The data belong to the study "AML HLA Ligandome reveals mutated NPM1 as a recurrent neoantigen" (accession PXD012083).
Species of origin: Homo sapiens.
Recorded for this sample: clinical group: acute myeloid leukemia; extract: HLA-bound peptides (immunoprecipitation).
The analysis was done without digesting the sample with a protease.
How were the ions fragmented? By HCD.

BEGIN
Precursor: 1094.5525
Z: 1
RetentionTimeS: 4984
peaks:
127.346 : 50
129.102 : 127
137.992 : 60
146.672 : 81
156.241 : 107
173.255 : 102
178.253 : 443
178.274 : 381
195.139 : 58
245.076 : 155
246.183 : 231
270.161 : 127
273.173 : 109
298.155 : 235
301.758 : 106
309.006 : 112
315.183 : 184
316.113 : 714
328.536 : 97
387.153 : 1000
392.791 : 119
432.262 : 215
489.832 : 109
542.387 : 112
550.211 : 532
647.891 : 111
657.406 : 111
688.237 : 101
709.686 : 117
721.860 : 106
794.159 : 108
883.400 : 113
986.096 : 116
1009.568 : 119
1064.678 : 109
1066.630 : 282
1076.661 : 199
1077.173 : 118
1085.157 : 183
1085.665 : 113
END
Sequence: DEAAYIWKV
Posterior probability: 99%
Molecular formula: C52H75N11O15 | Monoisotopic mass: 1093.5444 Da | Bonds covered: 6 of 8 | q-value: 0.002 | Protein: Denticleless protein homolog (DTL, Q9NZJ0) | Residues: 338-346 | Measured neutral mass: 1093.545 Da
Matched peaks:
ion	m/z
b2	245.076
y2	246.183
b3	316.113
b4	387.153
y3	432.262
b5	550.211